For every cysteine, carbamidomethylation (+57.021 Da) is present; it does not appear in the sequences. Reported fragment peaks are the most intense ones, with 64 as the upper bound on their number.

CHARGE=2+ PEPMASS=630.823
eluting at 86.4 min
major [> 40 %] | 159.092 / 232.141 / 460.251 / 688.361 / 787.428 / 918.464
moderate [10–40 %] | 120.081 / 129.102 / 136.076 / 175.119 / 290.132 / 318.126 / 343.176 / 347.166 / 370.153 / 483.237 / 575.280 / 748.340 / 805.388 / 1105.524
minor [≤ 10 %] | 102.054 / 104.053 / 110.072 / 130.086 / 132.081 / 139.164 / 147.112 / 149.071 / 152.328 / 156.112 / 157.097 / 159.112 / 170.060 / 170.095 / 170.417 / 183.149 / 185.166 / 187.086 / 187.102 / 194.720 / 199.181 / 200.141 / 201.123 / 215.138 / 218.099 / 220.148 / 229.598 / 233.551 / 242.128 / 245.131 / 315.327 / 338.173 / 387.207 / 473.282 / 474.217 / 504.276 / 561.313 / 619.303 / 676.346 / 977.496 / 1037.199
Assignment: GVWMVLDLN[Deamidated]GR
Probability correct: 0.99
Next best: -
PTMs: deamidation on N9; Formula: C56H89N15O16S
What each peak is: 104.053 = M immonium, 129.102 = a2, 157.097 = b2, 159.092 = W immonium, 175.119 = y1, 232.141 = y2, 290.132 = int WM-28, 318.126 = int WM, 343.176 = b3, 347.166 = y3, 460.251 = y4, 474.217 = b4, 575.280 = y5, 688.361 = y6, 787.428 = y7, 918.464 = y8

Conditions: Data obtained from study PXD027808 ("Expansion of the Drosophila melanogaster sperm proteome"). Origin (species): Drosophila melanogaster. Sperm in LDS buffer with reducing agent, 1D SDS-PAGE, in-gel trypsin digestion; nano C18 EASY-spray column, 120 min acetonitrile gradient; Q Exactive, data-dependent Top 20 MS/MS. Conditions of this sample: strain: w1118; material: sperm from seminal vesicles; time: 7 days old; medium: cornmeal medium. Proteins were cut into peptides with trypsin. Acquisition was done on Q Exactive.